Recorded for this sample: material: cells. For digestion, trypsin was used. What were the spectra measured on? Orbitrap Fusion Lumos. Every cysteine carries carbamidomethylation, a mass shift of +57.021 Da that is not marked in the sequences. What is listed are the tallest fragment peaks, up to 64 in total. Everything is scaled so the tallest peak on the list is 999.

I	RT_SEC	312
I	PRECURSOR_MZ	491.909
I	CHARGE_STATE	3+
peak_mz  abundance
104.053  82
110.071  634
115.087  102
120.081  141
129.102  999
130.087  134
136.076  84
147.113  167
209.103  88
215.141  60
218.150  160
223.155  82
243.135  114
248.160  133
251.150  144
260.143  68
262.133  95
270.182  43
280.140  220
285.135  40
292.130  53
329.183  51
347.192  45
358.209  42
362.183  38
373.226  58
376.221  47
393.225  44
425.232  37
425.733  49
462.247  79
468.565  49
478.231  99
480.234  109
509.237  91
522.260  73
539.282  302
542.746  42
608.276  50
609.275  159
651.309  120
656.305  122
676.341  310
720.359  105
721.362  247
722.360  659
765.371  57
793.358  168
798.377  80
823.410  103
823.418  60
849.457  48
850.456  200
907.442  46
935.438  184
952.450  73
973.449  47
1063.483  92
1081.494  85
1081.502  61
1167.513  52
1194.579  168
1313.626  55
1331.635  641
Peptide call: AAHLEEFHYQTK - 0.99
Elemental formula: C67H96N18O20 | Calculated mass: 1472.7048 Da | Cleavages seen: 10 of 11
Labelled peaks: 110.07 = Imm-H | 115.09 = a2 | 120.08 = Imm-F | 129.10 = y1-H2O | 130.09 = y1-NH3 | 136.08 = Imm-Y | 147.11 = y1 | 209.10 = internal AH | 215.14 = internal LE-CO | 223.16 = internal HL-CO | 243.14 = internal LE | 248.16 = y2 | 251.15 = internal HL | 262.13 = b3-H2O | 280.14 = b3 | 285.14 = internal FH | 292.13 = internal YQ | 358.21 = y3-H2O | 376.22 = y3 | 393.23 = b4 | 509.24 = internal HLEE | 539.28 = y4 | 651.31 = b6 | 676.34 = y5 | 798.38 = b7 | 823.41 = y6 | 907.44 = a8 | 935.44 = b8 | 952.45 = y7 | 1063.48 = y8-H2O | 1081.49 = y8 | 1194.58 = y9 | 1313.63 = y10-H2O | 1331.64 = y10